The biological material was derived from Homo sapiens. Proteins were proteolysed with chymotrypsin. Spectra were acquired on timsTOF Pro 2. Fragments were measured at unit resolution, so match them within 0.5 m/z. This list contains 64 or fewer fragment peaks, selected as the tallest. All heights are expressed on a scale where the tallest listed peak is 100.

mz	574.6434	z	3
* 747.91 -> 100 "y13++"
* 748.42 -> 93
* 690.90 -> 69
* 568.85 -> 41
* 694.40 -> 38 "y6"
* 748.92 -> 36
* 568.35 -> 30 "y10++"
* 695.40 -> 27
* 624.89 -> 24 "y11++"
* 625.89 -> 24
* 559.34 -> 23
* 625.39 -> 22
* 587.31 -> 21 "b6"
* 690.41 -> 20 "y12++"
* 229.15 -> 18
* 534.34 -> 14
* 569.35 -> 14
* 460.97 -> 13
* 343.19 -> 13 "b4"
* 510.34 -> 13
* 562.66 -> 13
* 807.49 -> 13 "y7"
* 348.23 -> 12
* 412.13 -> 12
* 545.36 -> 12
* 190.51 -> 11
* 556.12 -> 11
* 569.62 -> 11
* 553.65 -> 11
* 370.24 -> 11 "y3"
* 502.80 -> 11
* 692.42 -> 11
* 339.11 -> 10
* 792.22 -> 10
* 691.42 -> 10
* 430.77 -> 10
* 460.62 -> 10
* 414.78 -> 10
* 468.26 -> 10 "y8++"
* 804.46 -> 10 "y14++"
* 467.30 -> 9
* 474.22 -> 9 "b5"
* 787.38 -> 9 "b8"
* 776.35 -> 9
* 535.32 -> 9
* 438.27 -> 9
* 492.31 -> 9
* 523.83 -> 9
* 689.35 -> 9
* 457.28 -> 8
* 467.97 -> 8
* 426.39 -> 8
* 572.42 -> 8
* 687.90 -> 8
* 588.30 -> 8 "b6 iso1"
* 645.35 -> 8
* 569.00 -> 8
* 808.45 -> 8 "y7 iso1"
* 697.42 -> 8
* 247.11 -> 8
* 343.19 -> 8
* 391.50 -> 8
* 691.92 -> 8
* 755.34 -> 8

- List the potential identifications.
  GGLDMLAEKLPNLTHL
Assignment confidence: confident

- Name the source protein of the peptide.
  Acidic leucine-rich nuclear phosphoprotein 32 family member B (ANP32B, Q92688), residues 78 to 93.

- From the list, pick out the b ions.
  b4, b5, b6 and b8.

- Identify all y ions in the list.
  y3, y6, y7, y8, y10, y11, y12, y13 and y14.

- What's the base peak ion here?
  The ion at m/z 747.91 is y13++, corresponding to the last 13 residues (DMLAEKLPNLTHL), charge 2+.